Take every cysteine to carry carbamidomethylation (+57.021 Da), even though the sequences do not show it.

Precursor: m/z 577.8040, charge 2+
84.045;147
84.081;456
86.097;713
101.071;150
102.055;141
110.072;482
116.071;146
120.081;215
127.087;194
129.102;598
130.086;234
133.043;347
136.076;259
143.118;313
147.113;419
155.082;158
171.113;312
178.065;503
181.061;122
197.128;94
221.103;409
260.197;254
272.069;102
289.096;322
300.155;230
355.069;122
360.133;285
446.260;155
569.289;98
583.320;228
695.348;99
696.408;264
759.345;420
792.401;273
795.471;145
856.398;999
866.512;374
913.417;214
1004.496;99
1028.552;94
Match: CQAVLHGEIK, confident
Mods: only the fixed ones | Elemental formula: C49H83N15O15S | Calculated mass: 1153.5914 Da | Precursor error: +1.8 ppm | Explained intensity: 55% | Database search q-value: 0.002 | From protein: Protein disulfide-isomerase A2 (Pdia2, D3Z6P0) | Position in protein: 367-376 | Neutral mass: 1153.593 Da | Cleavage: one end was not made by the enzyme | Order taken from the database: C1-Q2, G7-E8
Peaks accounted for:
84.045	E-H2O immonium
84.081	K-NH3 immonium
86.097	L/I immonium
101.071	Q immonium
102.055	E immonium
110.072	H immonium
129.102	y1-H2O
130.086	y1-NH3
133.043	a1
147.113	y1
260.197	y2
272.069	b2-NH3
289.096	b2
300.155	internal GEI
360.133	b3
446.260	y4
569.289	parent-NH3++
583.320	y5
696.408	y6
795.471	y7
866.512	y8

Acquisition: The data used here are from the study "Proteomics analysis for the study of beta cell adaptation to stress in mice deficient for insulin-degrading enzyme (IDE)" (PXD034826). The material is from Mus musculus. Recorded for this sample: strain: NOD; material: pancreatic islets. The proteins had been digested by trypsin. The measurements were made on timsTOF. These are deconvoluted peaks, so an ion of higher charge, the precursor included, can appear at its 1+ m/z.